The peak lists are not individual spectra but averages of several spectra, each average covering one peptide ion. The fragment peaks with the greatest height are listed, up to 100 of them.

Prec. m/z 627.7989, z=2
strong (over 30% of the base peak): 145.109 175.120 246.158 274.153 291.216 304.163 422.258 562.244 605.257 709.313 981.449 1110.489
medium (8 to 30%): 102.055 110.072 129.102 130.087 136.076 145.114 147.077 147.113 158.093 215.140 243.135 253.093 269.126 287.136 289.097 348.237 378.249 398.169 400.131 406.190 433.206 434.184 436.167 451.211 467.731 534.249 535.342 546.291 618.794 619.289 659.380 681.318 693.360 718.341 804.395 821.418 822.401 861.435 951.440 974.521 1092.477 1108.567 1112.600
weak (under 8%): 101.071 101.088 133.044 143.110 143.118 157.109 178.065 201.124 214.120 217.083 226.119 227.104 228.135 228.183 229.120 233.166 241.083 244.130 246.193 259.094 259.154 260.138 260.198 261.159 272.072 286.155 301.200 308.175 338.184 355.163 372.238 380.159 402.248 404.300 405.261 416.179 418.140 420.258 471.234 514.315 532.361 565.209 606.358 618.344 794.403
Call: [+144.1021]-EC[+57.0215]QFLEER, confident, 99%
Modifications: an iTRAQ 4-plex tag on the N-terminus and carbamidomethylation on C2; Elemental formula: C50[13C]3H83N14[15N]O18S; Calculated mass: 1253.5832 Da; Cleavages seen: 7 of 7
Annotated peaks: 101.071 imm Q | 102.055 imm E | 133.044 imm C(cam) | 145.109 intact tag | 157.109 y1-H2O | 158.093 y1-NH3 | 175.120 y1 | 215.140 int LE-CO | 233.166 int FL-CO | 241.083 int EE-H2O | 243.135 int LE | 246.158 a1 | 259.094 int EE | 261.159 int FL | 274.153 b1 | 286.155 y2-H2O | 287.136 y2-NH3 | 289.097 int C[+57.0215]Q | 304.163 y2 | 406.190 a2 | 433.206 y3 | 434.184 b2 | 436.167 int C[+57.0215]QF | 534.249 a3 | 546.291 y4 | 562.244 b3 | 618.794 prec-H2O++ | 619.289 prec-NH3++ | 681.318 a4 | 693.360 y5 | 709.313 b4 | 794.403 a5 | 821.418 y6 | 822.401 b5 | 951.440 b6 | 981.449 y7

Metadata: In terms of species, the sample is from Plasmodium falciparum. Method used for fragmentation: HCD.